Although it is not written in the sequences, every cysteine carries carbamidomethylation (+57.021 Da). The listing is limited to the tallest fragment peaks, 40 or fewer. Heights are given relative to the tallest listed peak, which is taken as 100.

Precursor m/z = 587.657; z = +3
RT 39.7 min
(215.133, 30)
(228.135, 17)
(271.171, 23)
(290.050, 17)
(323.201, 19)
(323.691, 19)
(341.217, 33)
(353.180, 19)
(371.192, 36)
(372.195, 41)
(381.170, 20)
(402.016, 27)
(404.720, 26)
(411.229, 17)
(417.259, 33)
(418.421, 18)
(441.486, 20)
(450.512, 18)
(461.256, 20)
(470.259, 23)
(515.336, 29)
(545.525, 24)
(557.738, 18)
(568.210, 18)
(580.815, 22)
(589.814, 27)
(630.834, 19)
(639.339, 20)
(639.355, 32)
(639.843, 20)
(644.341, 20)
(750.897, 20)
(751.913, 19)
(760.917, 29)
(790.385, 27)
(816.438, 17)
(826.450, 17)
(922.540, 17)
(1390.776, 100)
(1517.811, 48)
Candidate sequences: {"IEQLVEQLYDINKR": "very likely, 90%"}
Share of listed intensity explained: 41%
Cleavages seen: 6 of 13
Protein match: RNA polymerase sigma factor RpoD (rpoD, Q57C32)
Residues: 325-338
Stretches of unproven order: I1-Q3, E6-Q7, Y9-I11, N12-R14
Explained peaks:
internal QLV: 341.217
b3-18: 353.180
b3: 371.192
y6^2+: 404.720
y3: 417.259
y7^2+: 461.256
internal EQLV: 470.259
y9-18^2+: 580.815
y9^2+: 589.814
y10-17^2+: 630.834
y10^2+: 639.339
y10^2+ isotope: 639.843
y12-18^2+: 750.897
y11: 1390.776

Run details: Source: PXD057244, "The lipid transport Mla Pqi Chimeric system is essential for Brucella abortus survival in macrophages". The sample analysed here came from Brucella abortus. Conditions of this sample: material: cell lysate; extract: Strep-tag affinity pull-down of MpcA (MagStrep XT beads). Digestion of the proteins employed trypsin. The mass spectrometer used for acquisition was timsTOF Pro.